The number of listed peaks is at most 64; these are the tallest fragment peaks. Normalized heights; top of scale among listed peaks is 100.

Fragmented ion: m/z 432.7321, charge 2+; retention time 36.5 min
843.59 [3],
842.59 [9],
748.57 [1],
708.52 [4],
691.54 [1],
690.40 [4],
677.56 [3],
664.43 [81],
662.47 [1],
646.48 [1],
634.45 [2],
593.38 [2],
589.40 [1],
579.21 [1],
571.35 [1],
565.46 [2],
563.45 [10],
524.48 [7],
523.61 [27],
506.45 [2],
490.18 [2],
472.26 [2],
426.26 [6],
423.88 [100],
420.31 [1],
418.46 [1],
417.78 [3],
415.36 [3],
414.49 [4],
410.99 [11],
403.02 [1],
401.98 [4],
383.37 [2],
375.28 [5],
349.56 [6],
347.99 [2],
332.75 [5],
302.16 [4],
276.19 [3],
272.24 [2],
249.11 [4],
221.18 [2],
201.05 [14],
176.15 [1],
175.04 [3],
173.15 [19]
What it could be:
1. TVTGMVTR | near certain, 98%
Calculated mass: 863.4535 Da
Share of listed intensity explained: 67%
Bond coverage: 6 of 7
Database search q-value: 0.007
Measured neutral mass: 863.450 Da
Order not fixed by the main ion series: T1-V2
Ions assigned: 173.15 -> a2+, 175.04 -> y1+, 201.05 -> b2+, 276.19 -> y2+, 302.16 -> b3+, 332.75 -> y6++, 375.28 -> y3+, 423.88 -> p-H2O++, 506.45 -> y4+, 563.45 -> y5+, 664.43 -> y6+, 690.40 -> b7+, 691.54 -> b7+ isotope

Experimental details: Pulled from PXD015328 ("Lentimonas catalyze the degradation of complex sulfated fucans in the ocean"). Recorded for this sample: organism: Lentimonas sp; material: cells; extract: soluble proteins, in-gel tryptic digest. The proteins were cleaved with trypsin. Precursors were fragmented using CID; instrument: LTQ Orbitrap. Expect fragment mass errors of up to 0.5 m/z.